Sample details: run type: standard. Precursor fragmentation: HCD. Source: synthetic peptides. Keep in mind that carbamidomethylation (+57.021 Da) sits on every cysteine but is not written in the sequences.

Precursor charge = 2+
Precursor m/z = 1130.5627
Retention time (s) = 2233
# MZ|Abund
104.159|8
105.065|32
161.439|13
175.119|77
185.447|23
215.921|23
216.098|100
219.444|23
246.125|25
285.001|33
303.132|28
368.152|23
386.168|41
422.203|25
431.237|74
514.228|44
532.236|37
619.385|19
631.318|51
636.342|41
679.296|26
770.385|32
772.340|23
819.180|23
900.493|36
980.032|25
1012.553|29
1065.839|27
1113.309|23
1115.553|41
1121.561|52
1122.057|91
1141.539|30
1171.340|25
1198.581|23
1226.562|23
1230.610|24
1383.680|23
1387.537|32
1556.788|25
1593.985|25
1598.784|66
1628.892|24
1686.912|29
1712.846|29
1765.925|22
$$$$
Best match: SQSTQISQELEELRAEQQR
Confidence in the match: 90%
PTMs: none
Elemental formula: C91H154N30O37
Precursor error: +0.8 ppm
Share of listed intensity explained: 51%
Bonds covered: 8 of 18
Observed mass: 2259.111 Da
Stretches of unproven order: S1-Q2, T4-Q5, I6-E9, L10-E12, L13-R14, A15-E16
Marked peaks: y1 = 175.12, b2 = 216.10, b3 = 303.13, b4-H2O = 386.17, y3 = 431.24, b5-H2O = 514.23, b5 = 532.24, y5 = 631.32, y10 2+ = 636.34, y6-NH3 = 770.39, y7 = 900.49, precursor-H2O 2+ = 1121.56, precursor-NH3 2+ = 1122.06, y11-NH3 = 1383.68, y13-NH3 = 1598.78